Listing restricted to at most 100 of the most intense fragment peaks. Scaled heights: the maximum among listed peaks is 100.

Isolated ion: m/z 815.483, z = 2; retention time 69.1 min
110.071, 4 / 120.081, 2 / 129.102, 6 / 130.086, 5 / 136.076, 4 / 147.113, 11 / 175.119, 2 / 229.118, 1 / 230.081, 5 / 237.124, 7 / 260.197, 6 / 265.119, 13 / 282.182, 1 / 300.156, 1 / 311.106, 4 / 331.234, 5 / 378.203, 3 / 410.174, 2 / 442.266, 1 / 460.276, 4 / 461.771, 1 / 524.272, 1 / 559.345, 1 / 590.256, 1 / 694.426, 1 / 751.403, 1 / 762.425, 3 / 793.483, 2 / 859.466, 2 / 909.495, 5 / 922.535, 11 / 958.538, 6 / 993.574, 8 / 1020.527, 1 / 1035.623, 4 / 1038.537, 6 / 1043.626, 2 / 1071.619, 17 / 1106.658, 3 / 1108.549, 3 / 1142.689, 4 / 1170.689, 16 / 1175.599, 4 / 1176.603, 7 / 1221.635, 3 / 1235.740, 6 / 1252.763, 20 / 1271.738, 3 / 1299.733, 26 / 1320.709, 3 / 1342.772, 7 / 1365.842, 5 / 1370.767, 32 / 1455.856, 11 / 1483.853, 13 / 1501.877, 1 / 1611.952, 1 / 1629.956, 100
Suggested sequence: TYIPIRDVLVEAIK, very strong
Modifications: none; Bonds covered: 9 of 13; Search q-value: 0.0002; Observed mass: 1628.951 Da
Fragment assignments: 129.10 (y1-H2O), 130.09 (y1-NH3), 136.08 (imm(Y)), 147.11 (y1), 229.12 (internal VE), 237.12 (a2), 260.20 (y2), 265.12 (b2), 300.16 (internal VEA), 331.23 (y3), 378.20 (b3), 442.27 (y4-H2O), 460.28 (y4), 559.35 (y5), 694.43 (internal PIRDVL), 859.47 (b7), 958.54 (b8), 1043.63 (a9), 1071.62 (b9), 1142.69 (a10), 1170.69 (b10), 1235.74 (y11-NH3), 1252.76 (y11), 1271.74 (a11), 1299.73 (b11), 1342.77 (a12), 1365.84 (y12), 1370.77 (b12), 1455.86 (a13), 1483.85 (b13), 1629.96 (parent)

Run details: Peptides were produced with trypsin as the protease. Data acquired on Orbitrap Exploris 480.